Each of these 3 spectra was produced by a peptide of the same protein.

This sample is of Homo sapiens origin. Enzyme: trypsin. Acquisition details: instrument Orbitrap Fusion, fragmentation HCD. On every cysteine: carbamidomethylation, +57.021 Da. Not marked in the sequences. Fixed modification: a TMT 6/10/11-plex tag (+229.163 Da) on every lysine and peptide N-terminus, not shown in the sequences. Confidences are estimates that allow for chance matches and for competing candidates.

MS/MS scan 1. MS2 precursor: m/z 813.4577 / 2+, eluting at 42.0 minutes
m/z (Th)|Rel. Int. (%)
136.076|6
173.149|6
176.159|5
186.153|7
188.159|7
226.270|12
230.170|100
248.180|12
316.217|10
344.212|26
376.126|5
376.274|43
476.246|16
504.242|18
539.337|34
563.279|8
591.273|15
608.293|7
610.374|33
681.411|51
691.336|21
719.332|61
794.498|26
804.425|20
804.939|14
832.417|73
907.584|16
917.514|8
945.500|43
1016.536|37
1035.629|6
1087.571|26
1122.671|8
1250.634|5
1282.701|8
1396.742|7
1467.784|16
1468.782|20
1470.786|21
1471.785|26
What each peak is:
376.274  y1
539.337  y2
610.374  y3
681.411  y4
794.498  y5
907.584  y6
1035.629  y7
1122.671  y8
1282.701  y9
344.212  b1
504.242  b2
591.273  b3
719.332  b4
832.417  b5
945.500  b6
1016.536  b7
1087.571  b8
1250.634  b9
316.217  a1
476.246  a2
563.279  a3
691.336  a4
804.425  a5
804.939  p-NH3^2
376.126  internal CSQ
136.076  immonium Y
230.170  cleaved tag
Proposed peptides: {"NCSQLIAAYK": "99%"}

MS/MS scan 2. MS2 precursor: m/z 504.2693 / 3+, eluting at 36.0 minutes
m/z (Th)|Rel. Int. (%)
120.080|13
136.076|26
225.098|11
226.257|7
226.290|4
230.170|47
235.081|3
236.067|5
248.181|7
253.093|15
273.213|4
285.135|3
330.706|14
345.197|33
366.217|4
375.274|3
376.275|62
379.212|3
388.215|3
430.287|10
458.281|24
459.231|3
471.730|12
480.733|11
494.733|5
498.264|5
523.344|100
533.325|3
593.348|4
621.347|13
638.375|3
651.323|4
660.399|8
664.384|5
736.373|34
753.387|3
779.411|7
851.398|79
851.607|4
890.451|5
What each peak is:
376.275  y1
523.344  y2
660.399  y3
330.706  y3^2
388.215  y4^2
890.451  y5
345.197  b1
458.281  b2
621.347  b3
736.373  b4
851.398  b5
494.733  b6^2
379.212  y4-H2O^2
430.287  a2
593.348  a3
498.264  p-H2O^3
225.098  internal DH-CO
253.093  internal DH
285.135  internal HF
120.080  immonium F
136.076  immonium Y
230.170  cleaved tag
Proposed peptides: {"DLYDDHFK": "99%"}

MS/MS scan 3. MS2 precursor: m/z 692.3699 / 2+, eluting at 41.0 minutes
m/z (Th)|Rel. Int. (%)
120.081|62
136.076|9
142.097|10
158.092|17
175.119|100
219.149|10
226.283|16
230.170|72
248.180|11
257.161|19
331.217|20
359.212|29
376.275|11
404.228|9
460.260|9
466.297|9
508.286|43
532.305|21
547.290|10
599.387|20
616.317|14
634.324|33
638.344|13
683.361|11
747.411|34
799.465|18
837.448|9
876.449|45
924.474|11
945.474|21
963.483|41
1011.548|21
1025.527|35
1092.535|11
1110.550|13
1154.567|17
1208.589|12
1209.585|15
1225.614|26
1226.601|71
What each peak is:
175.119  y1
508.286  y4
837.448  y7
924.474  y8
1025.527  y9
359.212  b1
460.260  b2
547.290  b3
634.324  b4
747.411  b5
876.449  b6
963.483  b7
1110.550  b8
158.092  y1-NH3
257.161  y2-NH3
404.228  y3-NH3
616.317  b4-H2O
945.474  b7-H2O
1092.535  b8-H2O
331.217  a1
683.361  p-H2O^2
120.081  immonium F
230.170  cleaved tag
Proposed peptides: {"ETSSLESFVR": "99%"}

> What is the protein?
E3 ubiquitin-protein ligase HECTD1 (HECTD1, Q9ULT8).